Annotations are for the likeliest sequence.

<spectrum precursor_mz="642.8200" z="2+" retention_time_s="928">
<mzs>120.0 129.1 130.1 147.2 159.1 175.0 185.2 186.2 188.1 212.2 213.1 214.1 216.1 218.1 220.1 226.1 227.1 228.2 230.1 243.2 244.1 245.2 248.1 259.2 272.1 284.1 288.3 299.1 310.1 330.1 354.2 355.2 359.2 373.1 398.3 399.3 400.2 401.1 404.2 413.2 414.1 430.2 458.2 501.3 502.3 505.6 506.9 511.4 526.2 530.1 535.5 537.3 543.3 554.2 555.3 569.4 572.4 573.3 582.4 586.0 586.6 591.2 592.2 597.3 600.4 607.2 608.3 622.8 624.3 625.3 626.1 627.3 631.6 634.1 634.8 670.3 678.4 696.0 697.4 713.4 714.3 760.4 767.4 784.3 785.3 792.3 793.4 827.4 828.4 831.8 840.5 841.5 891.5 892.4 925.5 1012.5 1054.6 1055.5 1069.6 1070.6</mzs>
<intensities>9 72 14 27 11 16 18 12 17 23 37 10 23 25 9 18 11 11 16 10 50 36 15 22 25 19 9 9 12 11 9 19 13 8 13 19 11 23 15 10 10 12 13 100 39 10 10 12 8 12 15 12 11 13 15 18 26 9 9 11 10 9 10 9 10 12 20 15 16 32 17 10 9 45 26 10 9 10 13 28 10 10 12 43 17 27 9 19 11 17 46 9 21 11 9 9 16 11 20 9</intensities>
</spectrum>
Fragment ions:
147.2 → y1
218.1 → y2
404.2 → y3
501.3 → y4
713.4 → y6
827.4 → y7
1012.5 → y9
506.9 → y9^2
1069.6 → y10
586.0 → y11^2
216.1 → b2
330.1 → b4
458.2 → b5
572.4 → b6
784.3 → b8
129.1 → y1-H2O
554.2 → b6-H2O
555.3 → b6-NH3
188.1 → a2
634.1 → parent-H2O^2
159.1 → imm W
502.3 → y4 M+1
573.3 → b6 M+1
714.3 → y6 M+1
785.3 → b8 M+1
828.4 → y7 M+1
1070.6 → y10 M+1
Match: NTGGKNPDPWAK (99%)
Calculated monoisotopic mass: 1283.6258 Da
Share of listed intensity explained: 37%
Cleavages seen: 10 of 11
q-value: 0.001
Protein match: Serotransferrin (TF, P02787)
Protein positions: 560-571
Organism: Homo sapiens
Order taken from the database: P7-D8

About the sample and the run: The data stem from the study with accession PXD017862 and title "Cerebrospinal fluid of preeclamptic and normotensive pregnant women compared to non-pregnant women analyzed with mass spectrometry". The sample derives from Homo sapiens. The digest was prepared with trypsin. The instrument in this experiment was Orbitrap Fusion Lumos; ions were fragmented by HCD. Fragment m/z values are accurate only to about 0.5.